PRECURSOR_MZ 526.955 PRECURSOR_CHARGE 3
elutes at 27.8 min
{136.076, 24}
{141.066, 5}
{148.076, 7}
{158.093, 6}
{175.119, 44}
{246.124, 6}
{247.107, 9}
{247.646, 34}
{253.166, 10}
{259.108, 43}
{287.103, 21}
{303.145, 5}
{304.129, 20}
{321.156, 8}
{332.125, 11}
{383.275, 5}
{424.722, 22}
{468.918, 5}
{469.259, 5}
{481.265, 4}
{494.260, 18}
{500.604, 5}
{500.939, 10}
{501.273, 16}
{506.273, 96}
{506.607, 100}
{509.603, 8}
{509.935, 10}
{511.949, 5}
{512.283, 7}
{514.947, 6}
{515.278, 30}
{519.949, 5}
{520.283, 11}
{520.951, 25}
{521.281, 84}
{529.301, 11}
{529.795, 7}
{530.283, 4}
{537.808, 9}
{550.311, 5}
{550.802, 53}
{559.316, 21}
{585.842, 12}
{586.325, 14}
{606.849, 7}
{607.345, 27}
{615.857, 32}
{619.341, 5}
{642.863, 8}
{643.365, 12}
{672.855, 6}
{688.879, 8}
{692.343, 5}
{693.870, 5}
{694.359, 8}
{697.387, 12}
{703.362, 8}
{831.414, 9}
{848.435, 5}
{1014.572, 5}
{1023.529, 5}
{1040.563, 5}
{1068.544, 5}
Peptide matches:
  (cam)-QYLLRPQEYRR	moderate, 70%
Observed mass: 1577.843 Da
Peaks accounted for:
136.076: Y immonium
158.093: a_1
175.119: y_1
247.646: y_3^2
321.156: a_2
332.125: b_2-NH3
383.275: internal-LLR
424.722: y_6^2
494.260: y_7-NH3^2
520.951: prec-H2O^3
521.281: prec-NH3^3
550.311: y_8-H2O^2
550.802: y_8-NH3^2
559.316: y_8^2
606.849: y_9-H2O^2
607.345: y_9-NH3^2
615.857: y_9^2
688.879: y_10-NH3^2
693.870: b_10-H2O^2
694.359: b_10-NH3^2
697.387: y_10^2
831.414: y_6-NH3
848.435: y_6
1068.544: b_8-NH3

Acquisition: The sample derives from Homo sapiens. Conditions of this sample: material: lens fiber cells; extract: urea-insoluble fraction. Enzyme used for proteolysis: trypsin. MS instrument: Q Exactive | fragmentation: HCD.